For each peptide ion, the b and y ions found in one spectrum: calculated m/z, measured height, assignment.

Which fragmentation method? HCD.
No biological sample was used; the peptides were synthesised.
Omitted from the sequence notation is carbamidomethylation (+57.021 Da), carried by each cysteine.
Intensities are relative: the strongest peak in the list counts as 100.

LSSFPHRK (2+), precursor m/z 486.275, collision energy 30
* 147.113 (71) "y1"
* 201.123 (19) "b2"
* 288.155 (19) "b3"
* 386.217 (28) "y6^2+"
* 429.733 (43) "y7^2+"
* 537.326 (100) "y4"
* 684.394 (14) "y5"
* 771.426 (38) "y6"
* 858.458 (36) "y7"

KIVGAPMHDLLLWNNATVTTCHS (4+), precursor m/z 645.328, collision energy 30
* 106.050 (66) "y1"
* 242.186 (17) "b2"
* 243.109 (41) "y2"
* 341.255 (8) "b3"
* 352.655 (8) "y6^2+"
* 403.139 (19) "y3"
* 469.313 (14) "b5"
* 475.250 (24) "b9^2+"
* 504.187 (27) "y4"
* 531.792 (39) "b10^2+"
* 568.308 (10) "b15^3+"
* 588.334 (77) "b11^2+"
* 605.235 (72) "y5"
* 644.876 (100) "b12^2+"
* 704.303 (59) "y6"
* 737.916 (32) "b13^2+"
* 794.937 (42) "b14^2+"
* 805.351 (61) "y7"
* 851.958 (20) "b15^2+"
* 887.477 (16) "b16^2+"
* 1288.745 (9) "b12"

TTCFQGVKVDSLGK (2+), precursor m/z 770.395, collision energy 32
* 147.113 (28) "y1"
* 203.103 (21) "b2"
* 204.134 (83) "y2"
* 317.218 (16) "y3"
* 363.133 (22) "b3"
* 404.250 (46) "y4"
* 510.202 (11) "b4"
* 515.798 (9) "y10^2+"
* 519.277 (26) "y5"
* 589.332 (12) "y11^2+"
* 618.346 (35) "y6"
* 669.348 (78) "y12^2+"
* 697.343 (6) "b13^2+"
* 719.872 (32) "y13^2+"
* 746.441 (51) "y7"
* 794.350 (11) "b7"
* 845.509 (12) "y8"
* 902.531 (100) "y9"
* 1021.514 (7) "b9"
* 1030.589 (23) "y10"
* 1136.541 (13) "b10"
* 1177.658 (39) "y11"
* 1337.688 (23) "y12"

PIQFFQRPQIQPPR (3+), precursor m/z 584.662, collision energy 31
* 175.119 (2) "y1"
* 211.144 (11) "b2"
* 339.203 (8) "b3"
* 369.224 (4) "y3"
* 459.253 (1) "b7^2+"
* 486.271 (1) "b4"
* 496.293 (3) "y8^2+"
* 497.283 (1) "y4"
* 560.323 (7) "y9^2+"
* 610.367 (1) "y5"
* 633.857 (17) "y10^2+"
* 707.391 (47) "y11^2+"
* 771.420 (100) "y12^2+"
* 827.962 (27) "y13^2+"
* 835.478 (5) "y7"

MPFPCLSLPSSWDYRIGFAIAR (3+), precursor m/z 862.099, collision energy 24
* 175.119 (6) "y1"
* 229.101 (14) "b2"
* 376.169 (67) "b3"
* 533.811 (42) "y9^2+"
* 819.923 (33) "y14^2+"
* 876.465 (7) "y15^2+"
* 919.981 (25) "y16^2+"
* 946.453 (5) "b8"
* 976.523 (14) "y17^2+"
* 1056.538 (20) "y18^2+"
* 1105.065 (100) "y19^2+"
* 1178.599 (17) "y20^2+"
* 1518.676 (5) "b13"

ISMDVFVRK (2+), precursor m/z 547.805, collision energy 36
* 147.113 (5) "y1"
* 201.123 (28) "b2"
* 303.214 (8) "y2"
* 324.713 (4) "y5^2+"
* 332.164 (1) "b3"
* 382.227 (6) "y6^2+"
* 402.282 (10) "y3"
* 447.191 (6) "b4"
* 447.747 (11) "y7^2+"
* 491.263 (16) "y8^2+"
* 549.351 (51) "y4"
* 648.419 (61) "y5"
* 763.446 (76) "y6"
* 894.487 (58) "y7"
* 981.519 (100) "y8"

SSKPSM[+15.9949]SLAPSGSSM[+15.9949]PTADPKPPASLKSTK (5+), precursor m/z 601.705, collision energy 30
* 147.113 (7) "y1"
* 175.071 (4) "b2"
* 248.160 (4) "y2"
* 303.166 (9) "b3"
* 317.647 (4) "b6^2+"
* 335.193 (5) "y3"
* 361.163 (7) "b7^2+"
* 385.236 (23) "y11^3+"
* 416.250 (4) "y8^2+"
* 417.705 (9) "b8^2+"
* 453.223 (11) "b9^2+"
* 464.777 (100) "y9^2+"
* 501.750 (2) "b10^2+"
* 513.291 (16) "y15^3+"
* 528.824 (4) "y10^2+"
* 562.303 (5) "y16^3+"
* 577.351 (86) "y11^2+"
* 634.286 (7) "b6"
* 634.864 (7) "y12^2+"
* 639.331 (6) "y19^3+"
* 663.404 (3) "y6"
* 668.342 (6) "y20^3+"
* 670.383 (15) "y13^2+"
* 700.693 (79) "y21^3+"
* 720.906 (8) "y14^2+"
* 721.319 (24) "b7"
* 724.372 (12) "y22^3+"
* 769.433 (65) "y15^2+"
* 831.493 (13) "y8"
* 834.403 (17) "b8"
* 905.440 (32) "b9"
* 928.546 (60) "y9"
* 958.493 (6) "y19^2+"
* 1002.009 (8) "y20^2+"
* 1002.492 (9) "b10"
* 1153.694 (12) "y11"

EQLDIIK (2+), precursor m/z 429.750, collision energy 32
* 147.113 (100) "y1"
* 258.108 (11) "b2"
* 260.197 (90) "y2"
* 301.200 (2) "y5^2+"
* 371.193 (2) "b3"
* 373.281 (36) "y3"
* 486.219 (2) "b4"
* 488.308 (81) "y4"
* 601.392 (87) "y5"
* 729.451 (4) "y6"

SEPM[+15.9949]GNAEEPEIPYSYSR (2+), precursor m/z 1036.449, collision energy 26
* 175.119 (2) "y1"
* 217.082 (2) "b2"
* 425.214 (3) "y3"
* 461.170 (2) "b4"
* 512.246 (3) "y4"
* 772.362 (42) "y6"
* 832.314 (2) "b8"
* 885.446 (2) "y7"
* 928.412 (100) "y16^2+"
* 961.357 (8) "b9"
* 1111.542 (33) "y9"
* 1240.584 (11) "y10"
* 1300.536 (7) "b12"
* 1369.627 (9) "y11"
* 1440.664 (6) "y12"
* 1611.729 (6) "y14"

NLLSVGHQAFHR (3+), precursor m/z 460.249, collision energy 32
* 175.119 (32) "y1"
* 228.134 (33) "b2"
* 312.178 (16) "y2"
* 329.675 (1) "y5^2+"
* 341.218 (12) "b3"
* 398.204 (41) "y6^2+"
* 426.715 (67) "y7^2+"
* 459.246 (19) "y3"
* 476.249 (39) "y8^2+"
* 519.765 (100) "y9^2+"
* 530.283 (47) "y4"
* 576.307 (79) "y10^2+"
* 632.849 (4) "y11^2+"
* 658.342 (65) "y5"
* 795.401 (15) "y6"
* 852.422 (46) "y7"
* 951.491 (10) "y8"
* 1038.523 (5) "y9"

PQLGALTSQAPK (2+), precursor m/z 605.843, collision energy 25
* 147.113 (2) "y1"
* 226.119 (100) "b2"
* 244.166 (24) "y2"
* 315.203 (6) "y3"
* 339.203 (39) "b3"
* 396.224 (6) "b4"
* 443.261 (2) "y4"
* 467.261 (10) "b5"
* 493.287 (1) "y10^2+"
* 530.293 (8) "y5"
* 557.317 (10) "y11^2+"
* 580.345 (8) "b6"
* 631.341 (18) "y6"
* 681.393 (3) "b7"
* 744.425 (15) "y7"
* 768.425 (1) "b8"
* 815.462 (7) "y8"
* 872.484 (42) "y9"
* 896.484 (2) "b9"
* 967.521 (7) "b10"
* 985.568 (58) "y10"
* 1113.626 (4) "y11"

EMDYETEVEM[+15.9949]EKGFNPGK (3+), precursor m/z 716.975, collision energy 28
* 147.113 (2) "y1"
* 204.134 (2) "y2"
* 261.090 (8) "b2"
* 301.187 (30) "y3"
* 376.117 (5) "b3"
* 415.230 (7) "y4"
* 512.250 (6) "y9^2+"
* 576.771 (12) "y10^2+"
* 619.320 (9) "y6"
* 626.306 (28) "y11^2+"
* 690.827 (31) "y12^2+"
* 741.351 (100) "y13^2+"
* 747.415 (2) "y7"
* 805.872 (76) "y14^2+"
* 876.457 (3) "y8"
* 887.404 (33) "y15^2+"
* 944.917 (43) "y16^2+"
* 1010.437 (5) "y17^2+"
* 1023.493 (3) "y9"
* 1152.535 (5) "y10"
* 1251.604 (2) "y11"

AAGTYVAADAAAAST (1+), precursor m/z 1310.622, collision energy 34
* 143.081 (26) "b2"
* 200.103 (12) "b3"
* 301.151 (69) "b4"
* 464.214 (55) "b5"
* 563.282 (100) "b6"
* 634.320 (65) "b7"
* 705.357 (32) "b8"
* 820.384 (56) "b9"
* 891.421 (38) "b10"
* 962.458 (18) "b11"

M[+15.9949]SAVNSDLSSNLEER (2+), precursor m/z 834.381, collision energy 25
* 175.119 (4) "y1"
* 235.075 (26) "b2"
* 304.162 (6) "y2"
* 306.112 (28) "b3"
* 405.180 (20) "b4"
* 433.204 (7) "y3"
* 519.223 (6) "b5"
* 546.288 (3) "y4"
* 606.255 (3) "b6"
* 632.294 (1) "y11^2+"
* 660.331 (4) "y5"
* 681.828 (1) "y12^2+"
* 717.347 (2) "y13^2+"
* 721.282 (4) "b7"
* 747.363 (12) "y6"
* 834.395 (100) "y7"
* 921.398 (2) "b9"
* 947.479 (14) "y8"
* 1062.506 (15) "y9"
* 1122.473 (1) "b11"
* 1149.538 (23) "y10"
* 1235.557 (2) "b12"
* 1263.581 (51) "y11"
* 1362.650 (20) "y12"
* 1364.600 (1) "b13"
* 1433.687 (7) "y13"
* 1493.642 (1) "b14"
* 1520.719 (2) "y14"